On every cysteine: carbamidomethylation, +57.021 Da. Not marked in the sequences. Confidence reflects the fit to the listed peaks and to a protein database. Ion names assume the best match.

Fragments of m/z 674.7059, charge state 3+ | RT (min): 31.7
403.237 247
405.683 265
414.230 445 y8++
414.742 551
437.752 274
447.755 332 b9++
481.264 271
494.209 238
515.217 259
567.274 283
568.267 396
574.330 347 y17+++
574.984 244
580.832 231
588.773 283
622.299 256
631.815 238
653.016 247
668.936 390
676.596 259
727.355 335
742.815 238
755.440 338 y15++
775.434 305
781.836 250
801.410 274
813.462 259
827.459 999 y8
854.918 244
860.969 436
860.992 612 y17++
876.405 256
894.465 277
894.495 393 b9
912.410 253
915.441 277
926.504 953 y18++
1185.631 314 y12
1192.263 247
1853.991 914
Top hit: GLMPNPKVGTVTPNVAEAVK, 0.90
Mods: none
Chemical formula: C89H152N24O27S
Theoretical neutral mass: 2021.0979 Da
Mass error: -1.0 ppm
Bonds covered: 6 of 19
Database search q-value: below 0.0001
Protein match: Large ribosomal subunit protein uL1 (rplA, P0A7L2)
Position in protein: 135-154

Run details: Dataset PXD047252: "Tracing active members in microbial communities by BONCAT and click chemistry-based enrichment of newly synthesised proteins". Species in the dataset: Saccharomyces cerevisiae and Escherichia coli str. K-12 substr. W3110. The protease used was trypsin. MS instrument: Bruker Daltonics timsTOF series.